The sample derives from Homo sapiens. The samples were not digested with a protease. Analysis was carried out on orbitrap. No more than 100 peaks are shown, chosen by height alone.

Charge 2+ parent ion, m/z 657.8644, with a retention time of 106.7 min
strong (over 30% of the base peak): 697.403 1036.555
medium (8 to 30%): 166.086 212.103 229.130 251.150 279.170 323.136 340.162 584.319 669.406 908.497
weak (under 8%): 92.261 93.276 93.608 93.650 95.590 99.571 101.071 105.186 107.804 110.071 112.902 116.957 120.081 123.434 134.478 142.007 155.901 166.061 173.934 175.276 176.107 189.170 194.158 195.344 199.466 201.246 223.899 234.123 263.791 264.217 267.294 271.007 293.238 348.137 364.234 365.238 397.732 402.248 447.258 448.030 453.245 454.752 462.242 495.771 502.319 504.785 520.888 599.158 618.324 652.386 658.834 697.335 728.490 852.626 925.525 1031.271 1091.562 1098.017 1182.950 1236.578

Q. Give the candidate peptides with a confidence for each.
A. LHLGYLPNQLF
Match probability: 0.99

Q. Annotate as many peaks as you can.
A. 697.403 = b6, 1036.555 = b9, 340.162 = int. PNQ, 584.319 = b5, 908.497 = b8, 251.150 = b2, 669.406 = a6, 212.103 = int. PN, 279.170 = y2, 166.086 = y1, 120.081 = immonium F, 453.245 = int. LPNQ, 364.234 = b3, 618.324 = y5, 454.752 = b8^2+, 101.071 = immonium Q, 397.732 = b7^2+, 447.258 = int. LGYL, 110.071 = immonium H, 365.238 = b3 iso1

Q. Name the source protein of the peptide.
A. ATP-dependent RNA helicase DDX1 (DDX1, Q92499), residues 727 to 737.